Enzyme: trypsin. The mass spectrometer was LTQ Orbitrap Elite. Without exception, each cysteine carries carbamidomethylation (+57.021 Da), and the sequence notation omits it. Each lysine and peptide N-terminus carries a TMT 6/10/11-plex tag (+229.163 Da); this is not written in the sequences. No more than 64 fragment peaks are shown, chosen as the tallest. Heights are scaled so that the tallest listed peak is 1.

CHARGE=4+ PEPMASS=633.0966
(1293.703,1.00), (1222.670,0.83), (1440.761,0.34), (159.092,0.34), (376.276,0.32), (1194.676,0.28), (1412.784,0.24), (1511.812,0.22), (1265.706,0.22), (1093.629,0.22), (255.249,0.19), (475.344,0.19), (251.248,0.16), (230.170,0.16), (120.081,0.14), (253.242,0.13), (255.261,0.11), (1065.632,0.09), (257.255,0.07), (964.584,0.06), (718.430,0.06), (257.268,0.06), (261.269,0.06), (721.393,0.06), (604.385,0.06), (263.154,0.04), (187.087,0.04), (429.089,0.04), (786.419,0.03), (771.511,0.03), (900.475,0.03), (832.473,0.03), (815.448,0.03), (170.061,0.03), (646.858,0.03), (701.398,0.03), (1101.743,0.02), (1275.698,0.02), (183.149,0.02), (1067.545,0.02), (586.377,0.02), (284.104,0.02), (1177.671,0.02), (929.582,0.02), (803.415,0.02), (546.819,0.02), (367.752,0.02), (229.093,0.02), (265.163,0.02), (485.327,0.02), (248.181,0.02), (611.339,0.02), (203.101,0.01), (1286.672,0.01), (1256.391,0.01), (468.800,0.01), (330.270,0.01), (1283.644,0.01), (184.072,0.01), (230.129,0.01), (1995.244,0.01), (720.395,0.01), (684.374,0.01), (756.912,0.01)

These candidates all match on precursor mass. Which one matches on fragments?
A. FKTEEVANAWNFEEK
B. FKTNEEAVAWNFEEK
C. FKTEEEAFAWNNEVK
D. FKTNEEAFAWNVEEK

C
The number of matched b and y ions is 4 for A, 2 for B, 11 for C and 2 for D.

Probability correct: 99%
Assignments:
y1: 376.276
y2: 475.344
y3: 604.385
y4: 718.430
y5: 832.473
b2++: 367.752
b4: 964.584
b5: 1093.629
b6: 1222.670
b7: 1293.703
b9: 1511.812
y3-H2O: 586.377
y4-NH3: 701.398
y5-NH3: 815.448
b7-H2O: 1275.698
a5: 1065.632
a6: 1194.676
a7: 1265.706
NN internal: 229.093
F immonium: 120.081
W immonium: 159.092
intact tag: 230.170